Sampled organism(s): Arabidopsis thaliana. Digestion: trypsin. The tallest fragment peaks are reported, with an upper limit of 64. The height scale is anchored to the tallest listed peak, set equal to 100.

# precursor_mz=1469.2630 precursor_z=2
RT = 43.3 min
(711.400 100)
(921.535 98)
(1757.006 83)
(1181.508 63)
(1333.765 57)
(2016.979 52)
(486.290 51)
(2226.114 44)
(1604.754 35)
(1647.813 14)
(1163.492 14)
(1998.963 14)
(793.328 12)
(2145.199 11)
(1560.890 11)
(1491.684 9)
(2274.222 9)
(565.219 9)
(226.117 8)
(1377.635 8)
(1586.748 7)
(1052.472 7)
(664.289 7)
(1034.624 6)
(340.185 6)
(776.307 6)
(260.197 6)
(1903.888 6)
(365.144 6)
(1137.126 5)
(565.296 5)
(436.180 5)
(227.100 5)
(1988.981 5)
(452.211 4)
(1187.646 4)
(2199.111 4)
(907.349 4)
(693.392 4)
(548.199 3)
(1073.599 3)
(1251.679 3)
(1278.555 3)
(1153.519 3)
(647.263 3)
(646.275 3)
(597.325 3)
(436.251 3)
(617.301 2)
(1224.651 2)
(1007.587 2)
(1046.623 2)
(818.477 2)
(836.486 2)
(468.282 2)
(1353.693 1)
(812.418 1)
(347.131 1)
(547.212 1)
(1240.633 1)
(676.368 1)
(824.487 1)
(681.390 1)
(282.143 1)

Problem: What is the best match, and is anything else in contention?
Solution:
#1 NSYAEVEMKEPVNLPTTIPIPQPELK, probability 0.99

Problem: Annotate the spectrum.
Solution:
711.400 y6+
921.535 y8+
1757.006 y16+
1181.508 b10+
1333.765 y12+
2016.979 b18+
486.290 y4+
1604.754 b14+
1163.492 b10-H2O+
1998.963 b18-H2O+
793.328 b7+
2145.199 y19+
1560.890 y14+
1491.684 b13+
2274.222 y20+
565.219 b5+
226.117 internal-PQ
1377.635 b12+
1586.748 b14-H2O+
1052.472 b9+
664.289 b6+
1034.624 y9+
340.185 internal-PEL
776.307 b7-NH3+
260.197 y2+
1903.888 b17+
365.144 b3+
565.296 internal-PQPEL
436.180 b4+
227.100 internal-EP
1988.981 a18+
452.211 internal-PQPE
907.349 b8-NH3+
693.392 y6-H2O+
548.199 b5-NH3+
1251.679 y22++
1278.555 b11+
1153.519 a10+
647.263 b6-NH3+
646.275 b6-H2O+
597.325 y5-NH3+
436.251 internal-PIPQ
1007.587 y18++
468.282 y4-H2O+
347.131 b3-H2O+
547.212 b5-H2O+
824.487 y7+

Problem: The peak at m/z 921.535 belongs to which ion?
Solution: The ion y8+ gives the peak at m/z 921.535; it corresponds to the last 8 residues (PIPQPELK), charge 1+.

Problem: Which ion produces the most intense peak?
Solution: What appears at m/z 711.400 is y6+, namely the last 6 residues (PQPELK), charge 1+.

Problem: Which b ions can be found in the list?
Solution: b3, b4, b5, b6, b7, b9, b10, b11, b12, b13, b14, b17 and b18.